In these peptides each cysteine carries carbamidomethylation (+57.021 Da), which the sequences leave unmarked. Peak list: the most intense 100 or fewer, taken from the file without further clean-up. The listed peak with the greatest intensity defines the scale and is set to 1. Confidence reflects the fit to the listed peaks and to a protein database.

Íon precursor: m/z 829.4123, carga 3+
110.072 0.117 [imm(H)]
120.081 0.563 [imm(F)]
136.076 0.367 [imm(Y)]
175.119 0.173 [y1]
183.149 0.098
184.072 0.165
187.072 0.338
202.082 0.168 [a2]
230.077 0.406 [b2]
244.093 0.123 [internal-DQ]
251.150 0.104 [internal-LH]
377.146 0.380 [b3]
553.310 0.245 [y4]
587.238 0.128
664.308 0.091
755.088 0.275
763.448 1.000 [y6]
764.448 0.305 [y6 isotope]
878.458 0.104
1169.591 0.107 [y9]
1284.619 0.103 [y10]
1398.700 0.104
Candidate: NDFAFMLHLIDQYDPLYSKR [90%]
Modified residues: none | Chemical formula: C115H168N28O32S | Explained intensity: 76% | Backbone bonds with an ion: 7 of 19 | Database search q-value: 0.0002 | Taxon: Homo sapiens | Measured neutral mass: 2485.215 Da

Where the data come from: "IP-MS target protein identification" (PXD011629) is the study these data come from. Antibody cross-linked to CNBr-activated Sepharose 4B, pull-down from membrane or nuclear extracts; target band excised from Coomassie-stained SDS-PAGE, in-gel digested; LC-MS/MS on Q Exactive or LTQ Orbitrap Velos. Recorded for this sample: material: SDS-PAGE gel band of immunoprecipitate; treatment: immunoprecipitation with monoclonal antibody; extract: antibody pull-down, in-gel digest. The peptides come from proteins digested with trypsin. The experiment used HCD for fragmentation.